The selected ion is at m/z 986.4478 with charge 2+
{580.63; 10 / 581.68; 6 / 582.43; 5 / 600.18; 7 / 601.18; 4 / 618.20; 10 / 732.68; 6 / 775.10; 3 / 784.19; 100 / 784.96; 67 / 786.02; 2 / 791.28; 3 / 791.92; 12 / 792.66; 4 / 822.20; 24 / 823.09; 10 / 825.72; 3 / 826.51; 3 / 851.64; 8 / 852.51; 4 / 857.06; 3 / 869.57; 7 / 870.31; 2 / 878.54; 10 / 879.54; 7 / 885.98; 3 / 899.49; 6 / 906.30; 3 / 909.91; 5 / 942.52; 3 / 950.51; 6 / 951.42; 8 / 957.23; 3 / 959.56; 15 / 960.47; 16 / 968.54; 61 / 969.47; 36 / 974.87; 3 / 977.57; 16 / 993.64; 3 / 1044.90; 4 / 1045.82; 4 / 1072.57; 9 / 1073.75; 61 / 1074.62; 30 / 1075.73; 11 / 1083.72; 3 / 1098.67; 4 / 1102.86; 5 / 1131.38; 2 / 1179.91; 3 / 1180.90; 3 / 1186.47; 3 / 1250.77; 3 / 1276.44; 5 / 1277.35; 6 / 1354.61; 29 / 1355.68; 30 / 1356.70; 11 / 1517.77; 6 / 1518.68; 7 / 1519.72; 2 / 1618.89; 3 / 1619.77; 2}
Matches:
1. TDHTYPTGFMDVISMEK (fairly high, 90%)
Modified residues: none | Formula: C86H130N20O29S2 | Mass error: +2.9 ppm | Share of listed intensity explained: 16% | Bond coverage: 4 of 16 | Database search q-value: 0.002 | Source protein: 40S ribosomal protein S4 (CHLRE_06g308250v5, A8IMP6) | Protein positions: 78-94 | Protein's organism: Chlamydomonas reinhardtii | Stretches of unproven order: T1-D2, P6-K17
Peak identities:
{580.63; 10 "?" / 581.68; 6 "?" / 582.43; 5 "?" / 600.18; 7 "b5-H2O" / 601.18; 4 "?" / 618.20; 10 "b5" / 732.68; 6 "?" / 775.10; 3 "?" / 784.19; 100 "?" / 784.96; 67 "?" / 786.02; 2 "?" / 791.28; 3 "?" / 791.92; 12 "?" / 792.66; 4 "?" / 822.20; 24 "?" / 823.09; 10 "?" / 825.72; 3 "?" / 826.51; 3 "?" / 851.64; 8 "?" / 852.51; 4 "?" / 857.06; 3 "?" / 869.57; 7 "?" / 870.31; 2 "?" / 878.54; 10 "y15++" / 879.54; 7 "?" / 885.98; 3 "?" / 899.49; 6 "?" / 906.30; 3 "?" / 909.91; 5 "?" / 942.52; 3 "?" / 950.51; 6 "?" / 951.42; 8 "?" / 957.23; 3 "?" / 959.56; 15 "?" / 960.47; 16 "?" / 968.54; 61 "?" / 969.47; 36 "?" / 974.87; 3 "?" / 977.57; 16 "p-H2O++" / 993.64; 3 "?" / 1044.90; 4 "?" / 1045.82; 4 "?" / 1072.57; 9 "?" / 1073.75; 61 "?" / 1074.62; 30 "?" / 1075.73; 11 "?" / 1083.72; 3 "?" / 1098.67; 4 "?" / 1102.86; 5 "?" / 1131.38; 2 "?" / 1179.91; 3 "?" / 1180.90; 3 "?" / 1186.47; 3 "?" / 1250.77; 3 "?" / 1276.44; 5 "?" / 1277.35; 6 "?" / 1354.61; 29 "y12" / 1355.68; 30 "y12 isotope" / 1356.70; 11 "?" / 1517.77; 6 "y13" / 1518.68; 7 "y13 isotope" / 1519.72; 2 "?" / 1618.89; 3 "y14" / 1619.77; 2 "y14 isotope"}

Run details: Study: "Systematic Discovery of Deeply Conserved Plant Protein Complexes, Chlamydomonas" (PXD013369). In terms of species, the sample is from Chlamydomonas reinhardtii. Recorded for this sample: run type: fraction series; strain: UTEX 2337 (cell wall-less); material: whole cells; extract: nuclear extract (CelLytic PN kit); method: size exclusion fractionation (BioSep-SEC-s4000), Orbitrap Fusion; fraction: 14. The digesting enzyme was trypsin. Fragment tolerance: 0.5 m/z.